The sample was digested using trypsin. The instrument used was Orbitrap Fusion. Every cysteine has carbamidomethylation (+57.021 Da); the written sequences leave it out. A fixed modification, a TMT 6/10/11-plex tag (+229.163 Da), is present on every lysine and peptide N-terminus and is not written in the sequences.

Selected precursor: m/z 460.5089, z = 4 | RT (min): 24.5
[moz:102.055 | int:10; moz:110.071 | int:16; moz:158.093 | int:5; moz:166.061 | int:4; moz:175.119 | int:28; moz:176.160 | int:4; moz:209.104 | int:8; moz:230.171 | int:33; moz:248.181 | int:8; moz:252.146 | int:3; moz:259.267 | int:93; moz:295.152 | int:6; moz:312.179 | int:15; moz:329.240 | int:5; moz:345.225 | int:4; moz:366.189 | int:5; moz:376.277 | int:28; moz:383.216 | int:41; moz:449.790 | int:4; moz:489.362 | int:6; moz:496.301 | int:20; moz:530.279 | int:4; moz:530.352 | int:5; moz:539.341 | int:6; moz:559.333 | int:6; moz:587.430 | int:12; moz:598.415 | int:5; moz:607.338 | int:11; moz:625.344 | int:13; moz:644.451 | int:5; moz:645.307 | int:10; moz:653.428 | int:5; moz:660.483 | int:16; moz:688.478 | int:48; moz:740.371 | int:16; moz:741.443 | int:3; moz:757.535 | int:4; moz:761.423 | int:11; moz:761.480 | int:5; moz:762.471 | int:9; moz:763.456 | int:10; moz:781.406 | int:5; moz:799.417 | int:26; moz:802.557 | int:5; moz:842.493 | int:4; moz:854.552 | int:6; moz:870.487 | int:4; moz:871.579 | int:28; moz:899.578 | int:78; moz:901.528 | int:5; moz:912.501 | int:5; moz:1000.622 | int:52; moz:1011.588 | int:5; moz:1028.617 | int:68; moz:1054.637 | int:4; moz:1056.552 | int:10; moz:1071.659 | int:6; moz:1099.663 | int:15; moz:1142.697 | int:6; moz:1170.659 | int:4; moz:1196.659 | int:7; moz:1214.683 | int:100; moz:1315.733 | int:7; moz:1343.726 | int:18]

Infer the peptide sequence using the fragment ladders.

Neutral mass 1838.006 Da (precursor m/z 460.5089, 4+).

y series | from C-terminus | start H2O + H+ (19.018):
y1 175.119: +156.101 = R
y2 312.179: +137.060 = H
y3 383.216: +71.037 = A
y4 496.301: +113.085 = L/I
y5 625.344: +129.043 = E
y6 740.371: +115.027 = D
Between the last y ion and the whole peptide (MH+): 1098.64 = a gap that this step does not resolve

b series, N-terminal residue first, counted from a proton (1.007):
b1 587.430: +586.423 = K(+229.16) with the terminal +229.16
b2 688.478: +101.048 = T
b4 899.578: +211.100 = a gap that could be N + P
b5 1028.617: +129.039 = E
b6 1099.663: +71.046 = A
b7 1214.683: +115.020 = D
b8 1343.726: +129.043 = E

Sequence with mass gaps: KT[211.100 Da]EADELAHR. I and L are not distinguished.

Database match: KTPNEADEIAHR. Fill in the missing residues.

PN weighs 211.096, for the gap of 211.100.
Total: 1838.005 Da calculated, 1838.006 Da from the precursor.

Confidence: high
Matched peaks: [(175.119, "y1"), (312.179, "y2"), (383.216, "y3"), (496.301, "y4"), (625.344, "y5"), (740.371, "y6"), (587.430, "b1"), (688.478, "b2"), (899.578, "b4"), (1028.617, "b5"), (1099.663, "b6"), (1214.683, "b7"), (1343.726, "b8"), (158.093, "y1-NH3"), (295.152, "y2-NH3"), (366.189, "y3-NH3"), (607.338, "y5-H2O"), (1011.588, "b5-NH3"), (660.483, "a2"), (757.535, "a3"), (871.579, "a4"), (1000.622, "a5"), (1071.659, "a6"), (1315.733, "a8"), (209.104, "int. AH"), (102.055, "imm E"), (110.071, "imm H"), (230.171, "whole tag")]